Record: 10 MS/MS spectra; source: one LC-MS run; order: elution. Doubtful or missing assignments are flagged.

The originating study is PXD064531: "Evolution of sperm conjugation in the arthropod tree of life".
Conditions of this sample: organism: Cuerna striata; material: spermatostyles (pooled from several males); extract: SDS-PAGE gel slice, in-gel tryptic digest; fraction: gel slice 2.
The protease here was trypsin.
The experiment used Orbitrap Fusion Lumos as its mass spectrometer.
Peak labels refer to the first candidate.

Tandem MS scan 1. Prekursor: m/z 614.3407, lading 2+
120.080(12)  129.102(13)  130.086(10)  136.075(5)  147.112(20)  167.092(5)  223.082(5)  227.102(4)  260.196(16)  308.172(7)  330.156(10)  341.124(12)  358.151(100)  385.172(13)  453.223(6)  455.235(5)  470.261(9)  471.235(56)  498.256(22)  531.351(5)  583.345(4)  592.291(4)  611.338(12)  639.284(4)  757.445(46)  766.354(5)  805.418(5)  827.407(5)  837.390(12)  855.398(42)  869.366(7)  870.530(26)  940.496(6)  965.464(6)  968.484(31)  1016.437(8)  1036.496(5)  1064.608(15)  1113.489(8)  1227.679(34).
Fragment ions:
y1-H2O: 129.102
y1-NH3: 130.086
immonium Y: 136.075
y1: 147.112
int. PE: 227.102
y2: 260.196
int. H[+57.0215]L: 308.172
a2: 330.156
b2: 358.151
int. PESA: 385.172
b3-H2O: 453.223
b3: 471.235
int. PESAI: 498.256
y5: 531.351
int. PESAII: 611.338
y7: 757.445
b6-H2O: 766.354
a7: 827.407
b7-H2O: 837.390
b7: 855.398
y8: 870.530
b8: 968.484
y9: 1064.608
prec: 1227.679
Shortlist:
1. YH[+57.0215]LPESAIIK | 0.90
Mods: carbamidomethylation on H2 | Bond coverage: 7 of 9 | Measured neutral mass: 1226.667 Da

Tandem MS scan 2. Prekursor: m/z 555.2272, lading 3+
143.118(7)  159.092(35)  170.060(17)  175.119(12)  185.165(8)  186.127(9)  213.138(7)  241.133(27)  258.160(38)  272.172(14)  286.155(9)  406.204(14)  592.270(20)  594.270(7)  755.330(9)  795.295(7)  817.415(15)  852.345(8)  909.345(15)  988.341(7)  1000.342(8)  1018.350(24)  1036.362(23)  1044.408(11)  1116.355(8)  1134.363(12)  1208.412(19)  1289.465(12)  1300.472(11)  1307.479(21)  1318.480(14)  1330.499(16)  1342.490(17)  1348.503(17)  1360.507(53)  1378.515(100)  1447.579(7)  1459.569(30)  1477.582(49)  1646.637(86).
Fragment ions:
immonium W: 159.092
y1: 175.119
a2: 258.160
b2: 286.155
y4: 406.204
y6: 592.270
y7: 755.330
b7: 795.295
y8-NH3: 852.345
b8: 909.345
y9-H2O: 1018.350
y9: 1036.362
y10-NH3: 1134.363
y11: 1208.412
y12-H2O: 1289.465
y12: 1307.479
y13-H2O: 1360.507
y13: 1378.515
y14-H2O: 1459.569
y14: 1477.582
Shortlist:
1. WVAVGDENYGEGSSR plus a calcium ion in place of two protons (+37.947 Da), site not determined | 0.90
Measured neutral mass: 1662.660 Da

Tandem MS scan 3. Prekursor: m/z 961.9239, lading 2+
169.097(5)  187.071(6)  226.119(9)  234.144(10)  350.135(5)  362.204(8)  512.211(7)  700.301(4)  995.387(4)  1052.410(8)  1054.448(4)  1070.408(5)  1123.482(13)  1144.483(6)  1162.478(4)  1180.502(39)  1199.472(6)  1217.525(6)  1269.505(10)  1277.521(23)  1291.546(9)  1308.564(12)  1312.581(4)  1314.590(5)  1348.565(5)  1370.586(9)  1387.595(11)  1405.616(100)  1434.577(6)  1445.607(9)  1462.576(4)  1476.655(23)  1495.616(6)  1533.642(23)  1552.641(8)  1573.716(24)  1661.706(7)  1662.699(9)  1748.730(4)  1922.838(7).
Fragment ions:
y8-H2O: 1052.410
y8: 1070.408
y10: 1269.505
y12: 1495.616
y13: 1552.641
b16: 1748.730
prec: 1922.838
Shortlist:
1. VTVAGPQ[+0.9840]AQC[+57.0215]MEC[+57.0215]LSDR | 0.60
2. VTVAGPQAQ[+0.9840]C[+57.0215]MEC[+57.0215]LSDR | 0.10
Measured neutral mass: 1921.833 Da

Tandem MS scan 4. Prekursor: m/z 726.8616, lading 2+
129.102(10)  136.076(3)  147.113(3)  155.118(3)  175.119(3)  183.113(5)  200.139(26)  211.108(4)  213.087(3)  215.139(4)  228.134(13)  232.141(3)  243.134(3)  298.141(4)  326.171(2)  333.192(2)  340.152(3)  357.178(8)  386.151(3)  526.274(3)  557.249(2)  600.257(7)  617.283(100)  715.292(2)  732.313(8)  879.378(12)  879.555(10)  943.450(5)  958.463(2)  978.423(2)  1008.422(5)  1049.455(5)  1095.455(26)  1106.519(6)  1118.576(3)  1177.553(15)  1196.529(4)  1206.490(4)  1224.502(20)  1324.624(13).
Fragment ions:
y1-H2O: 129.102
immonium Y: 136.076
y1: 147.113
y8: 943.450
y9: 1106.519
y10: 1177.553
y11: 1324.624
Shortlist:
1. KFAYSVVESLC[+57.0215]K + a sodium ion in place of a proton (+21.982 Da) (site open) | 0.40
Measured neutral mass: 1451.709 Da

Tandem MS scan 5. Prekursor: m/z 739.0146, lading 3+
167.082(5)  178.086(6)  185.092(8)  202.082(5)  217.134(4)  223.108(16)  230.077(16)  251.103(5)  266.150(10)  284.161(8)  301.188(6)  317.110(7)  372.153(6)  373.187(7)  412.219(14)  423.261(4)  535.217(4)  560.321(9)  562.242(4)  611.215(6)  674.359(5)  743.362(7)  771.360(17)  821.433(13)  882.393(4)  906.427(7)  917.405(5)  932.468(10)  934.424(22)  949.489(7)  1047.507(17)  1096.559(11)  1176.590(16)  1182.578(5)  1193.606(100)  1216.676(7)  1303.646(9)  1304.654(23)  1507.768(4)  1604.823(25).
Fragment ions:
int. PS-H2O: 167.082
int. PS: 185.092
int. N[+0.9840]N-CO: 202.082
a2: 223.108
int. N[+0.9840]N: 230.077
b2: 251.103
int. PSV-H2O: 266.150
int. PSV: 284.161
int. SN[+0.9840]N: 317.110
int. QPF: 373.187
int. PSVQ: 412.219
y3: 423.261
y4: 560.321
int. FNHY: 562.242
b5: 611.215
y5: 674.359
int. PFQFNH: 771.360
y6: 821.433
y7-NH3: 932.468
y7: 949.489
y8: 1096.559
y9-NH3: 1176.590
y9: 1193.606
y10-NH3: 1304.654
y12: 1507.768
y13: 1604.823
Shortlist:
1. YSN[+0.9840]NMPSVQPFQFNHYIK | 0.55
2. YSNN[+0.9840]MPSVQPFQFNHYIK | 0.40
Measured neutral mass: 2214.022 Da

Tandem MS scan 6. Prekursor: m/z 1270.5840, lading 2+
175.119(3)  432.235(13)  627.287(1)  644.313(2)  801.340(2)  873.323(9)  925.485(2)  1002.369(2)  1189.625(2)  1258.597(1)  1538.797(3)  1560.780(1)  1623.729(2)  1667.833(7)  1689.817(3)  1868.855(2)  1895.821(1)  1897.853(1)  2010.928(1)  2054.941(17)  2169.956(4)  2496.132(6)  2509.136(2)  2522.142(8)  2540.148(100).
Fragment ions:
y1: 175.119
y3: 432.235
y5-NH3: 627.287
y5: 644.313
b7: 873.323
y8: 925.485
b8: 1002.369
y15: 1538.797
y16: 1667.833
y20: 2169.956
prec: 2540.148
Shortlist:
1. LQEDSYDESPTTVGAPALPDWAR plus a sodium ion in place of a proton (+21.982 Da), site not determined | 0.40
Measured neutral mass: 2539.153 Da

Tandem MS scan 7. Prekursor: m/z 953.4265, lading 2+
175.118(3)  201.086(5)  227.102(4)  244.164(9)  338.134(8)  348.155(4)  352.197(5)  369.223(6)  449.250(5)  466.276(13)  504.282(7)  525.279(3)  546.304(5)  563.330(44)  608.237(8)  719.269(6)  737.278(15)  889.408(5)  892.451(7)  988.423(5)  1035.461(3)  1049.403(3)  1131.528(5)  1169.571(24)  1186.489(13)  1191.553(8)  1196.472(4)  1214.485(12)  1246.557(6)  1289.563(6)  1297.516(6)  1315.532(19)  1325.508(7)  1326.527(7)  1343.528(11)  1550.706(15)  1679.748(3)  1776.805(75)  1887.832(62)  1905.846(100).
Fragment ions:
y1: 175.118
b2: 227.102
b3-H2O: 338.134
y3-NH3: 352.197
y3: 369.223
y4-NH3: 449.250
y4: 466.276
y5-NH3: 546.304
y5: 563.330
int. PEMID[+21.9819]: 608.237
b6-H2O: 719.269
b6: 737.278
b9-H2O: 1049.403
y10: 1169.571
a10: 1186.489
b10-H2O: 1196.472
b10: 1214.485
y11-NH3: 1289.563
a11: 1315.532
b11-H2O: 1325.508
b11: 1343.528
y13: 1550.706
y14: 1679.748
y15: 1776.805
prec: 1905.846
Shortlist:
1. EPEMIDWSGFEPPPPR, carrying a sodium ion in place of a proton (+21.982 Da) at an undetermined site | 0.90
Measured neutral mass: 1904.838 Da

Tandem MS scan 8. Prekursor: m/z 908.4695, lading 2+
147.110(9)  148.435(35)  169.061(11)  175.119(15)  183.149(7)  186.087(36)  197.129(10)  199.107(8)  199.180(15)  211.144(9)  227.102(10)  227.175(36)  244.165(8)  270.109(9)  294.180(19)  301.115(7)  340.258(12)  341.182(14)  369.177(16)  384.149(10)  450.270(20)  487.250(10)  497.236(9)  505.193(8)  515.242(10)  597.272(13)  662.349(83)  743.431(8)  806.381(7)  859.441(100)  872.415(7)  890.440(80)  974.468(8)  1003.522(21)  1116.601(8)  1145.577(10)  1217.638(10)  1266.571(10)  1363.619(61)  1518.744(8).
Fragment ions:
y1: 147.110
b2-NH3: 169.061
b2: 186.087
int. PDG: 270.109
y2: 294.180
int. N[+0.9840]GQ: 301.115
int. PDGV: 369.177
y4: 450.270
int. PMPDGV: 597.272
y6: 662.349
y8: 890.440
y9: 1003.522
y10: 1116.601
Shortlist:
1. GQIN[+0.9840]GQTLLPMPDGVFK | 0.85
Mods: deamidation on N4 | Bond coverage: 8 of 16 | Measured neutral mass: 1814.924 Da

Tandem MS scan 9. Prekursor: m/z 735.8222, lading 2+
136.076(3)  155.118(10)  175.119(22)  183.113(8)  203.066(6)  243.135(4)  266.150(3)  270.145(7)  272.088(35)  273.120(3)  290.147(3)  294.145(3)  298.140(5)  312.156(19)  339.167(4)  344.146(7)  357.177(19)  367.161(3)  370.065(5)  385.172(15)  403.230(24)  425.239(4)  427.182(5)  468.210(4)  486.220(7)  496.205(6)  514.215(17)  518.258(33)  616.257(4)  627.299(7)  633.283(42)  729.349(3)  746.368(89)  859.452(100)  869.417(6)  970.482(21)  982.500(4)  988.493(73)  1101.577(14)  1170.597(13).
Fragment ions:
y1: 175.119
b2: 203.066
int. LE: 243.135
b3-H3PO4: 272.088
y2-NH3: 273.120
y2: 290.147
int. LDD: 344.146
b3: 370.065
b4-H3PO4: 385.172
y3: 403.230
b5-H3PO4: 514.215
y4: 518.258
y5-NH3: 616.257
b6-H3PO4: 627.299
y5: 633.283
y6: 746.368
y7: 859.452
y8-H2O: 970.482
y8: 988.493
y9: 1101.577
y10-H3PO4: 1170.597
Shortlist:
1. SDS[+79.9663]LEILDDLDR | 0.99
Mods: phosphorylation on S3 | Bond coverage: 10 of 11 | Measured neutral mass: 1469.630 Da

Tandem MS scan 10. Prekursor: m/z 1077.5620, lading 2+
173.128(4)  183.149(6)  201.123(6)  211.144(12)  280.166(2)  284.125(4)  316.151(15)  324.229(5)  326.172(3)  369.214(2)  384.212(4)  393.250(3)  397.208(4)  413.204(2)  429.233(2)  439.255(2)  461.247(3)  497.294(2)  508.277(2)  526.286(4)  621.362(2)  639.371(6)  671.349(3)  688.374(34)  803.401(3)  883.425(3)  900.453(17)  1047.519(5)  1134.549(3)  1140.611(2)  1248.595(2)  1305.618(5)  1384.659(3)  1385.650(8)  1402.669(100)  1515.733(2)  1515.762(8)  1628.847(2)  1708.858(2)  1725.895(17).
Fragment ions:
a2: 173.128
int. LP-CO: 183.149
b2: 201.123
int. LP: 211.144
b3: 316.151
int. LPL: 324.229
int. DLP: 326.172
b4: 429.233
int. IDLP: 439.255
y4: 461.247
b5-H2O: 508.277
b5: 526.286
b6-H2O: 621.362
b6: 639.371
y6-NH3: 671.349
y6: 688.374
y7: 803.401
y8-NH3: 883.425
y8: 900.453
y9: 1047.519
y10: 1134.549
y11: 1248.595
y12: 1305.618
y13-H2O: 1384.659
y13-NH3: 1385.650
y13: 1402.669
y14: 1515.762
y15: 1628.847
y16-NH3: 1708.858
y16: 1725.895
Shortlist:
1. SIDLPLLPGNSFPN[+0.9840]NIGQTR | 0.98
Mods: deamidation on N14 | Bond coverage: 14 of 19 | Measured neutral mass: 2153.109 Da